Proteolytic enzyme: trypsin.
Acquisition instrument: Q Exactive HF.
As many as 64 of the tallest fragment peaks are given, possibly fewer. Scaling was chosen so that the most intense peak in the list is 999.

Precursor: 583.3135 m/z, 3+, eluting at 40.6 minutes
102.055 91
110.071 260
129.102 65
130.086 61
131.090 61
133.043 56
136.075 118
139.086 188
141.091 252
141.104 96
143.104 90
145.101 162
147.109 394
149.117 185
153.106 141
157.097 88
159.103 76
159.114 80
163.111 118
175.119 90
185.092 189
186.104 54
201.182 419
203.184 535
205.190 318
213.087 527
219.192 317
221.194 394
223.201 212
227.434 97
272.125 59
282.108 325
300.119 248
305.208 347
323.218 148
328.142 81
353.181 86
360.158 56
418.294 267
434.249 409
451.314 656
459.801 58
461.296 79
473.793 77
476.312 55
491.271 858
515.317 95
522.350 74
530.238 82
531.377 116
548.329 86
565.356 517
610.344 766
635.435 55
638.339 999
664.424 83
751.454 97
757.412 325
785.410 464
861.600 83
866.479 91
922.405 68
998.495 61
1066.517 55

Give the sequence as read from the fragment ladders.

Precursor: m/z 583.3135; charge: 3+; neutral mass: 1746.919 Da.

y series, reading in from the C-terminus, initial value water plus a proton (19.018):
y1 451.314: +432.296 = K(+304.21)
y2 565.356: +114.042 = N
y3 664.424: +99.068 = V
y4 751.454: +87.030 = S
y5 866.479: +115.025 = D
From the final y ion to the whole peptide (MH+): 881.45 = an open gap

Starting from a proton (1.007), the b series reads from the N-terminus:
b1 434.249: +433.242 = E with the terminal +304.21
b2 491.271: +57.022 = G
b3 638.339: +147.068 = F
b4 785.410: +147.071 = F

Between the cleavages of b 785.410 and y 866.479, by the precursor mass: 97.04 = P

Answer: the peptide is [iTRAQ8plex]-EGFFPDSVNK[iTRAQ8plex], with calculated mass 1746.940 Da.

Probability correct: 0.90
Annotation: 451.314 = y1, 565.356 = y2, 664.424 = y3, 751.454 = y4, 866.479 = y5, 434.249 = b1, 491.271 = b2, 638.339 = b3, 785.410 = b4, 548.329 = y2-NH3, 610.344 = a3, 757.412 = a4, 282.108 = int(PDS-H2O), 300.119 = int(PDS), 102.055 = imm(E), 305.208 = tag ion